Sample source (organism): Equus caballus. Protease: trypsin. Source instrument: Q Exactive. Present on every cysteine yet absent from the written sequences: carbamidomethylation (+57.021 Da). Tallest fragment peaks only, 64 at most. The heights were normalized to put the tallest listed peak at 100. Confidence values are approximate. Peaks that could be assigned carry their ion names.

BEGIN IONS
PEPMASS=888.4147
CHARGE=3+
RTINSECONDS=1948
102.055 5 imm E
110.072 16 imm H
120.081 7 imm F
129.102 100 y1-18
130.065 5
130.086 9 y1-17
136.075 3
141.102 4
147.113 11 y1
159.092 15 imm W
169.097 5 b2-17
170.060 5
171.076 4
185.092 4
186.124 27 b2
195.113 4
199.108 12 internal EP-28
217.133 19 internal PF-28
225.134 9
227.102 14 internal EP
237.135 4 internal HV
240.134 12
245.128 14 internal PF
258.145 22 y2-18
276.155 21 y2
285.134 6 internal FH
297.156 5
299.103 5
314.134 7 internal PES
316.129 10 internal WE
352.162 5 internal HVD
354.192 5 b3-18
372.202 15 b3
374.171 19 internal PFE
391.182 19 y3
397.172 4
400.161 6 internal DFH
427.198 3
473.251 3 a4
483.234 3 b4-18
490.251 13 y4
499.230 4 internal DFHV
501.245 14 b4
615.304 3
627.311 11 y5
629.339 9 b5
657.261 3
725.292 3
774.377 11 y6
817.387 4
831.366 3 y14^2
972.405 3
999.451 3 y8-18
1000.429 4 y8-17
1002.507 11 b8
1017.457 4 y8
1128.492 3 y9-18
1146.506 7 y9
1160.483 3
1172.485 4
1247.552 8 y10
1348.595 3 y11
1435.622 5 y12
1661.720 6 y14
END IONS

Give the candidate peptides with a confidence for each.
GKWEKPFEPESTTEQDFHVDEK (confidence 99%)

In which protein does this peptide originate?
Serpin family A member 1 (SERPINA1, A0A5F5PRE7), residues 219 to 240 (not unique: other genes encoding it, 8).